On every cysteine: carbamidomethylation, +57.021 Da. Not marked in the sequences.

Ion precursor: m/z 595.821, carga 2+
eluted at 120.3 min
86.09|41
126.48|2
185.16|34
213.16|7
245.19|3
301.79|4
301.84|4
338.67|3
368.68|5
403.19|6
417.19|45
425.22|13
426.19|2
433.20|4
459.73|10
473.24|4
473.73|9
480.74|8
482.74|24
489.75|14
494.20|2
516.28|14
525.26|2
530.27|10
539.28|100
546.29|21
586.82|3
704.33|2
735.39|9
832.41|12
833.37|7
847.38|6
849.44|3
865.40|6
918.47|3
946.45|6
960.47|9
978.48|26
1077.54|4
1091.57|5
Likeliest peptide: VIENPLELLL plus a calcium ion in place of two protons (+37.947 Da), site not determined
Reliability: 90%
Other contenders: nothing close
Source protein: Acetyltransferase component of pyruvate dehydrogenase complex (SMACR_09047, A0A8S8ZK53)
Location: 451-460
Annotation:
- 86.09: L/I immonium
- 185.16: a_2
- 213.16: b_2
- 245.19: y_2
- 525.26: y_4
- 586.82: p-H2O^2
- 735.39: y_6
- 832.41: y_7-NH3
- 833.37: b_7
- 849.44: y_7
- 946.45: b_8
- 960.47: y_8-H2O
- 978.48: y_8
- 1091.57: y_9

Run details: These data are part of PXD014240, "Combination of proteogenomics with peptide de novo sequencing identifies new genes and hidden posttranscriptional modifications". The origin of the sample is Sordaria macrospora. Experimental condition: strain: R19027 (wild type); genotype: wild type; genome: PRJNA391581; material: mycelium; time: 7 days; medium: BMM liquid medium; method: trypsin digestion, pH 8. The protein sample was treated with trypsin for digestion.